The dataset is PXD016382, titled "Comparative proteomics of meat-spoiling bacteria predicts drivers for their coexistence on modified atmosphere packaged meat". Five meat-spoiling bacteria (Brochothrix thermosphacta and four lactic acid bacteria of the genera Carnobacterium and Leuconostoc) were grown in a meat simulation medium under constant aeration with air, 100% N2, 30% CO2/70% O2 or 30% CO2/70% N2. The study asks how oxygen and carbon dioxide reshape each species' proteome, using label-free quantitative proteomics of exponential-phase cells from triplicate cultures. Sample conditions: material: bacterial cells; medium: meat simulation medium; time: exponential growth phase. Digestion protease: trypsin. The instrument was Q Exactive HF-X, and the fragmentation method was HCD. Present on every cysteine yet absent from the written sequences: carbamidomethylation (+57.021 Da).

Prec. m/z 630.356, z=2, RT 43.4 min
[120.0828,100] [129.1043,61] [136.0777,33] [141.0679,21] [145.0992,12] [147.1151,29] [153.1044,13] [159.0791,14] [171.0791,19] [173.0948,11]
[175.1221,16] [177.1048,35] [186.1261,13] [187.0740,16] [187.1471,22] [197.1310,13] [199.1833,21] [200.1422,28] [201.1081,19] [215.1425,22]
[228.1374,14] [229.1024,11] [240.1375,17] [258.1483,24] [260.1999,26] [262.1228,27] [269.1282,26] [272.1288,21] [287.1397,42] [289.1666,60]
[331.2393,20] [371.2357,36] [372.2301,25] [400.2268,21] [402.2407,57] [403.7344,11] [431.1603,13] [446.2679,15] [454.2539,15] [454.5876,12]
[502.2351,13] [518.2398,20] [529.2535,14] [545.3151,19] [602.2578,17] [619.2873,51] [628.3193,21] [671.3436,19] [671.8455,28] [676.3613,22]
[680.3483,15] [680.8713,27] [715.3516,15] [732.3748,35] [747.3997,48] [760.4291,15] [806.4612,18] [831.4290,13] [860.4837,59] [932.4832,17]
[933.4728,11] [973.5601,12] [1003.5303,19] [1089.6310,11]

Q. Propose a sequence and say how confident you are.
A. {"ATNILATEN(deam)ALK": "almost certain, 99%"}

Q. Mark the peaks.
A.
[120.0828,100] [?] [129.1043,61] [y1-18] [136.0777,33] [?] [141.0679,21] [?] [145.0992,12] [a2] [147.1151,29] [y1] [153.1044,13] [?] [159.0791,14] [?] [171.0791,19] [?] [173.0948,11] [b2]
[175.1221,16] [?] [177.1048,35] [?] [186.1261,13] [?] [187.0740,16] [?] [187.1471,22] [?] [197.1310,13] [?] [199.1833,21] [?] [200.1422,28] [?] [201.1081,19] [?] [215.1425,22] [?]
[228.1374,14] [?] [229.1024,11] [?] [240.1375,17] [?] [258.1483,24] [?] [260.1999,26] [y2] [262.1228,27] [?] [269.1282,26] [b3-18] [272.1288,21] [?] [287.1397,42] [b3] [289.1666,60] [?]
[331.2393,20] [y3] [371.2357,36] [?] [372.2301,25] [a4] [400.2268,21] [b4] [402.2407,57] [?] [403.7344,11] [?] [431.1603,13] [?] [446.2679,15] [y4] [454.2539,15] [?] [454.5876,12] [?]
[502.2351,13] [?] [518.2398,20] [?] [529.2535,14] [?] [545.3151,19] [?] [602.2578,17] [?] [619.2873,51] [?] [628.3193,21] [?] [671.3436,19] [?] [671.8455,28] [?] [676.3613,22] [y6]
[680.3483,15] [?] [680.8713,27] [?] [715.3516,15] [?] [732.3748,35] [?] [747.3997,48] [y7] [760.4291,15] [?] [806.4612,18] [?] [831.4290,13] [?] [860.4837,59] [y8] [932.4832,17] [?]
[933.4728,11] [?] [973.5601,12] [?] [1003.5303,19] [?] [1089.6310,11] [?]

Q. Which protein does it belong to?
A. UDP-N-acetylmuramoylalanine--D-glutamate ligase (murD, A0AAW8REG1, Carnobacterium divergens), residues 334 to 345 (shared; other genes: 1).

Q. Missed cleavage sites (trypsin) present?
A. There are none.